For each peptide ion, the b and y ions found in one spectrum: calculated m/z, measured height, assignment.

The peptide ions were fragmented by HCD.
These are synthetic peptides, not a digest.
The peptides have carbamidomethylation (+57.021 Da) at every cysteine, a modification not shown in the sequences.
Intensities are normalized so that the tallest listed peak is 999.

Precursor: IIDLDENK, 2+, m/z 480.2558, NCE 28
x = 147.113 | intensity = 17 | id = y1
x = 227.175 | intensity = 590 | id = b2
x = 367.172 | intensity = 11 | id = y6²⁺
x = 423.714 | intensity = 126 | id = y7²⁺
x = 618.309 | intensity = 15 | id = y5
x = 733.336 | intensity = 999 | id = y6
x = 846.420 | intensity = 209 | id = y7

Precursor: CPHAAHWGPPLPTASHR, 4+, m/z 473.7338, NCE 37
x = 175.119 | intensity = 320 | id = y1
x = 258.091 | intensity = 100 | id = b2
x = 306.466 | intensity = 122 | id = b8³⁺
x = 312.178 | intensity = 87 | id = y2
x = 334.677 | intensity = 173 | id = y6²⁺
x = 337.645 | intensity = 31 | id = b6²⁺
x = 338.817 | intensity = 28 | id = b9³⁺
x = 395.150 | intensity = 68 | id = b3
x = 399.210 | intensity = 195 | id = y3
x = 430.685 | intensity = 52 | id = b7²⁺
x = 459.195 | intensity = 999 | id = b8²⁺
x = 466.187 | intensity = 21 | id = b4
x = 470.247 | intensity = 475 | id = y4
x = 488.272 | intensity = 19 | id = y9²⁺
x = 507.722 | intensity = 682 | id = b9²⁺
x = 537.224 | intensity = 20 | id = b5
x = 556.248 | intensity = 51 | id = b10²⁺
x = 571.295 | intensity = 569 | id = y5
x = 612.790 | intensity = 24 | id = b11²⁺
x = 668.347 | intensity = 734 | id = y6
x = 674.283 | intensity = 171 | id = b6
x = 917.384 | intensity = 93 | id = b8

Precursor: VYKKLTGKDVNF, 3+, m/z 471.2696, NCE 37
x = 166.086 | intensity = 999 | id = y1
x = 263.139 | intensity = 169 | id = b2
x = 280.129 | intensity = 129 | id = y2
x = 316.710 | intensity = 16 | id = b5²⁺
x = 391.234 | intensity = 42 | id = b3
x = 459.792 | intensity = 73 | id = b8²⁺
x = 511.287 | intensity = 38 | id = y9²⁺
x = 517.306 | intensity = 295 | id = b9²⁺
x = 519.329 | intensity = 53 | id = b4
x = 566.840 | intensity = 159 | id = b10²⁺
x = 575.335 | intensity = 138 | id = y10²⁺
x = 622.320 | intensity = 26 | id = y5
x = 623.861 | intensity = 24 | id = b11²⁺
x = 632.413 | intensity = 81 | id = b5
x = 656.867 | intensity = 32 | id = y11²⁺
x = 679.341 | intensity = 61 | id = y6
x = 733.461 | intensity = 35 | id = b6
x = 780.389 | intensity = 92 | id = y7
x = 790.482 | intensity = 28 | id = b7
x = 893.473 | intensity = 62 | id = y8
x = 918.577 | intensity = 19 | id = b8
x = 1021.568 | intensity = 82 | id = y9
x = 1033.604 | intensity = 86 | id = b9
x = 1132.672 | intensity = 11 | id = b10
x = 1149.663 | intensity = 13 | id = y10

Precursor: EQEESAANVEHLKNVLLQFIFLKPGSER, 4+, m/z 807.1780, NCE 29
x = 175.119 | intensity = 134 | id = y1
x = 258.108 | intensity = 319 | id = b2
x = 337.185 | intensity = 58 | id = y6²⁺
x = 387.151 | intensity = 136 | id = b3
x = 467.261 | intensity = 104 | id = y8²⁺
x = 523.803 | intensity = 42 | id = y9²⁺
x = 545.268 | intensity = 595 | id = y5
x = 597.338 | intensity = 54 | id = y10²⁺
x = 661.367 | intensity = 58 | id = y11²⁺
x = 673.363 | intensity = 241 | id = y6
x = 713.753 | intensity = 62 | id = y18³⁺
x = 717.909 | intensity = 108 | id = y12²⁺
x = 756.767 | intensity = 72 | id = y19³⁺
x = 774.451 | intensity = 111 | id = y13²⁺
x = 789.790 | intensity = 81 | id = y20³⁺
x = 823.985 | intensity = 64 | id = y14²⁺
x = 827.804 | intensity = 315 | id = y21³⁺
x = 851.483 | intensity = 628 | id = y22³⁺
x = 875.162 | intensity = 395 | id = y23³⁺
x = 881.007 | intensity = 133 | id = y15²⁺
x = 894.481 | intensity = 91 | id = b23³⁺
x = 904.173 | intensity = 999 | id = y24³⁺
x = 933.515 | intensity = 300 | id = y8
x = 947.187 | intensity = 382 | id = y25³⁺
x = 990.201 | intensity = 661 | id = y26³⁺
x = 1046.599 | intensity = 119 | id = y9
x = 1134.647 | intensity = 92 | id = y19²⁺
x = 1193.668 | intensity = 75 | id = y10

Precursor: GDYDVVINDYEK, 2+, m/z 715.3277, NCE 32
x = 147.113 | intensity = 64 | id = y1
x = 173.056 | intensity = 88 | id = b2
x = 276.155 | intensity = 83 | id = y2
x = 336.119 | intensity = 104 | id = b3
x = 439.219 | intensity = 196 | id = y3
x = 451.146 | intensity = 298 | id = b4
x = 550.214 | intensity = 237 | id = b5
x = 554.246 | intensity = 156 | id = y4
x = 649.283 | intensity = 34 | id = b6
x = 668.289 | intensity = 415 | id = y5
x = 781.373 | intensity = 742 | id = y6
x = 880.441 | intensity = 999 | id = y7
x = 979.509 | intensity = 308 | id = y8
x = 1094.536 | intensity = 235 | id = y9
x = 1257.600 | intensity = 36 | id = y10

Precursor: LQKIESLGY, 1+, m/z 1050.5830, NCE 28
x = 239.103 | intensity = 28 | id = y2
x = 242.150 | intensity = 529 | id = b2
x = 352.187 | intensity = 20 | id = y3
x = 370.245 | intensity = 351 | id = b3
x = 439.219 | intensity = 26 | id = y4
x = 483.329 | intensity = 838 | id = b4
x = 568.261 | intensity = 21 | id = y5
x = 612.372 | intensity = 644 | id = b5
x = 699.404 | intensity = 494 | id = b6
x = 809.440 | intensity = 488 | id = y7
x = 812.488 | intensity = 999 | id = b7
x = 869.509 | intensity = 332 | id = b8
x = 937.499 | intensity = 51 | id = y8

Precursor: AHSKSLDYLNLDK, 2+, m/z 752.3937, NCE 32
x = 147.113 | intensity = 129 | id = y1
x = 209.103 | intensity = 999 | id = b2
x = 262.140 | intensity = 222 | id = y2
x = 296.135 | intensity = 222 | id = b3
x = 375.224 | intensity = 103 | id = y3
x = 424.230 | intensity = 38 | id = b4
x = 451.722 | intensity = 16 | id = b8²⁺
x = 489.267 | intensity = 133 | id = y4
x = 508.264 | intensity = 21 | id = b9²⁺
x = 511.262 | intensity = 36 | id = b5
x = 565.285 | intensity = 36 | id = b10²⁺
x = 602.351 | intensity = 68 | id = y5
x = 604.830 | intensity = 6 | id = y10²⁺
x = 621.828 | intensity = 9 | id = b11²⁺
x = 624.346 | intensity = 28 | id = b6
x = 648.346 | intensity = 35 | id = y11²⁺
x = 679.341 | intensity = 19 | id = b12²⁺
x = 716.875 | intensity = 125 | id = y12²⁺
x = 739.373 | intensity = 70 | id = b7
x = 765.414 | intensity = 140 | id = y6
x = 880.441 | intensity = 64 | id = y7
x = 902.437 | intensity = 42 | id = b8
x = 993.525 | intensity = 60 | id = y8
x = 1015.521 | intensity = 51 | id = b9
x = 1080.557 | intensity = 179 | id = y9
x = 1129.564 | intensity = 49 | id = b10
x = 1208.652 | intensity = 113 | id = y10
x = 1242.648 | intensity = 25 | id = b11
x = 1295.684 | intensity = 291 | id = y11
x = 1357.675 | intensity = 21 | id = b12

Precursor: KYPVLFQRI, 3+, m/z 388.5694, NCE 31
x = 132.102 | intensity = 195 | id = y1
x = 288.203 | intensity = 110 | id = y2
x = 292.166 | intensity = 107 | id = b2
x = 389.218 | intensity = 126 | id = b3
x = 416.262 | intensity = 487 | id = y3
x = 488.287 | intensity = 192 | id = b4
x = 563.330 | intensity = 999 | id = y4
x = 676.414 | intensity = 149 | id = y5

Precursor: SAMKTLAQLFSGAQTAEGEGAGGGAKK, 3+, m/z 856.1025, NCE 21
x = 147.113 | intensity = 226 | id = y1
x = 290.117 | intensity = 74 | id = b3
x = 416.220 | intensity = 189 | id = y10²⁺
x = 416.223 | intensity = 189 | id = b8²⁺
x = 418.212 | intensity = 198 | id = b4
x = 472.765 | intensity = 181 | id = b9²⁺
x = 517.309 | intensity = 124 | id = y6
x = 519.260 | intensity = 169 | id = b5
x = 566.783 | intensity = 244 | id = y13²⁺
x = 630.813 | intensity = 110 | id = y14²⁺
x = 632.344 | intensity = 286 | id = b6
x = 645.368 | intensity = 337 | id = y8
x = 694.842 | intensity = 215 | id = y16²⁺
x = 703.381 | intensity = 302 | id = b7
x = 717.874 | intensity = 162 | id = b14²⁺
x = 738.358 | intensity = 310 | id = y17²⁺
x = 768.398 | intensity = 322 | id = b15²⁺
x = 774.410 | intensity = 130 | id = y9
x = 803.917 | intensity = 109 | id = b16²⁺
x = 811.892 | intensity = 529 | id = y18²⁺
x = 831.432 | intensity = 824 | id = y10
x = 831.439 | intensity = 824 | id = b8
x = 868.434 | intensity = 701 | id = y19²⁺
x = 868.438 | intensity = 701 | id = b17²⁺
x = 932.463 | intensity = 431 | id = y20²⁺
x = 944.523 | intensity = 262 | id = b9
x = 960.474 | intensity = 380 | id = y11
x = 961.470 | intensity = 350 | id = b19²⁺
x = 967.982 | intensity = 662 | id = y21²⁺
x = 1024.524 | intensity = 460 | id = y22²⁺
x = 1031.512 | intensity = 417 | id = y12
x = 1075.048 | intensity = 999 | id = y23²⁺
x = 1091.592 | intensity = 223 | id = b10
x = 1132.559 | intensity = 234 | id = y13
x = 1139.095 | intensity = 199 | id = y24²⁺
x = 1235.645 | intensity = 150 | id = b12
x = 1260.618 | intensity = 145 | id = y14

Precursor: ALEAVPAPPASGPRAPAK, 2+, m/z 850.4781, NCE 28
x = 147.113 | intensity = 4 | id = y1
x = 185.128 | intensity = 76 | id = b2
x = 314.171 | intensity = 120 | id = b3
x = 315.203 | intensity = 7 | id = y3
x = 385.208 | intensity = 439 | id = b4
x = 484.277 | intensity = 193 | id = b5
x = 524.799 | intensity = 244 | id = y11²⁺
x = 560.317 | intensity = 6 | id = y12²⁺
x = 581.329 | intensity = 17 | id = b6
x = 608.844 | intensity = 339 | id = y13²⁺
x = 639.394 | intensity = 3 | id = y6
x = 652.366 | intensity = 23 | id = b7
x = 658.378 | intensity = 54 | id = y14²⁺
x = 693.896 | intensity = 20 | id = y15²⁺
x = 696.415 | intensity = 14 | id = y7
x = 749.419 | intensity = 6 | id = b8
x = 758.418 | intensity = 22 | id = y16²⁺
x = 783.447 | intensity = 12 | id = y8
x = 854.484 | intensity = 3 | id = y9
x = 951.537 | intensity = 25 | id = y10
x = 1048.590 | intensity = 191 | id = y11
x = 1119.627 | intensity = 38 | id = y12
x = 1216.680 | intensity = 999 | id = y13
x = 1315.748 | intensity = 29 | id = y14
x = 1385.754 | intensity = 10 | id = b15
x = 1386.785 | intensity = 11 | id = y15

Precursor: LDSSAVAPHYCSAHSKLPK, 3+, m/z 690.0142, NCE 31
x = 147.113 | intensity = 78 | id = y1
x = 229.118 | intensity = 706 | id = b2
x = 244.166 | intensity = 715 | id = y2
x = 316.150 | intensity = 112 | id = b3
x = 357.250 | intensity = 156 | id = y3
x = 403.182 | intensity = 19 | id = b4
x = 474.219 | intensity = 67 | id = b5
x = 485.345 | intensity = 18 | id = y4
x = 572.377 | intensity = 62 | id = y5
x = 573.288 | intensity = 36 | id = b6
x = 595.803 | intensity = 40 | id = y10²⁺
x = 644.325 | intensity = 36 | id = b7
x = 664.332 | intensity = 281 | id = y11²⁺
x = 709.436 | intensity = 52 | id = y6
x = 712.859 | intensity = 999 | id = y12²⁺
x = 748.377 | intensity = 631 | id = y13²⁺
x = 797.912 | intensity = 379 | id = y14²⁺
x = 833.430 | intensity = 358 | id = y15²⁺
x = 856.396 | intensity = 106 | id = b16²⁺
x = 876.946 | intensity = 256 | id = y16²⁺
x = 878.437 | intensity = 44 | id = b9
x = 920.462 | intensity = 525 | id = y17²⁺
x = 977.976 | intensity = 338 | id = y18²⁺
x = 1027.535 | intensity = 94 | id = y9
x = 1190.599 | intensity = 93 | id = y10
x = 1327.658 | intensity = 25 | id = y11
x = 1424.710 | intensity = 138 | id = y12
x = 1495.747 | intensity = 23 | id = y13

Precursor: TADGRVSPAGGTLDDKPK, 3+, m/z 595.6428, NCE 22
x = 147.113 | intensity = 24 | id = y1
x = 173.092 | intensity = 363 | id = b2
x = 244.166 | intensity = 142 | id = y2
x = 288.119 | intensity = 106 | id = b3
x = 344.175 | intensity = 86 | id = b7²⁺
x = 358.203 | intensity = 165 | id = y6²⁺
x = 372.261 | intensity = 207 | id = y3
x = 392.701 | intensity = 124 | id = b8²⁺
x = 408.727 | intensity = 161 | id = y7²⁺
x = 428.220 | intensity = 331 | id = b9²⁺
x = 437.237 | intensity = 270 | id = y8²⁺
x = 456.730 | intensity = 168 | id = b10²⁺
x = 465.748 | intensity = 403 | id = y9²⁺
x = 485.241 | intensity = 193 | id = b11²⁺
x = 487.287 | intensity = 166 | id = y4
x = 501.242 | intensity = 81 | id = b5
x = 535.765 | intensity = 463 | id = b12²⁺
x = 549.793 | intensity = 321 | id = y11²⁺
x = 592.307 | intensity = 133 | id = b13²⁺
x = 593.309 | intensity = 58 | id = y12²⁺
x = 600.310 | intensity = 64 | id = b6
x = 602.314 | intensity = 582 | id = y5
x = 649.820 | intensity = 91 | id = b14²⁺
x = 687.342 | intensity = 307 | id = b7
x = 707.334 | intensity = 200 | id = b15²⁺
x = 715.398 | intensity = 412 | id = y6
x = 749.405 | intensity = 161 | id = y15²⁺
x = 771.381 | intensity = 92 | id = b16²⁺
x = 806.918 | intensity = 999 | id = y16²⁺
x = 816.446 | intensity = 120 | id = y7
x = 819.908 | intensity = 24 | id = b17²⁺
x = 842.437 | intensity = 61 | id = y17²⁺
x = 855.432 | intensity = 234 | id = b9
x = 873.468 | intensity = 122 | id = y8
x = 912.453 | intensity = 120 | id = b10
x = 930.489 | intensity = 283 | id = y9
x = 969.475 | intensity = 127 | id = b11
x = 1001.526 | intensity = 61 | id = y10
x = 1070.522 | intensity = 99 | id = b12
x = 1098.579 | intensity = 38 | id = y11

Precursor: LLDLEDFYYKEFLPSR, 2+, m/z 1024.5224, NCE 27
x = 175.119 | intensity = 79 | id = y1
x = 227.175 | intensity = 123 | id = b2
x = 262.151 | intensity = 40 | id = y2
x = 342.202 | intensity = 502 | id = b3
x = 359.204 | intensity = 999 | id = y3
x = 455.286 | intensity = 120 | id = b4
x = 472.288 | intensity = 320 | id = y4
x = 584.329 | intensity = 128 | id = b5
x = 619.356 | intensity = 359 | id = y5
x = 675.348 | intensity = 101 | id = y10²⁺
x = 699.356 | intensity = 236 | id = b6
x = 732.862 | intensity = 165 | id = y11²⁺
x = 748.399 | intensity = 493 | id = y6
x = 797.383 | intensity = 187 | id = y12²⁺
x = 846.424 | intensity = 133 | id = b7
x = 853.925 | intensity = 713 | id = y13²⁺
x = 876.494 | intensity = 397 | id = y7
x = 911.438 | intensity = 817 | id = y14²⁺
x = 967.980 | intensity = 225 | id = y15²⁺
x = 1009.488 | intensity = 178 | id = b8
x = 1039.557 | intensity = 613 | id = y8
x = 1172.551 | intensity = 95 | id = b9
x = 1202.620 | intensity = 441 | id = y9
x = 1300.646 | intensity = 39 | id = b10
x = 1349.689 | intensity = 360 | id = y10
x = 1429.689 | intensity = 120 | id = b11
x = 1464.716 | intensity = 300 | id = y11
x = 1576.757 | intensity = 87 | id = b12
x = 1593.758 | intensity = 166 | id = y12
x = 1689.841 | intensity = 112 | id = b13
x = 1706.842 | intensity = 31 | id = y13
x = 1821.869 | intensity = 37 | id = y14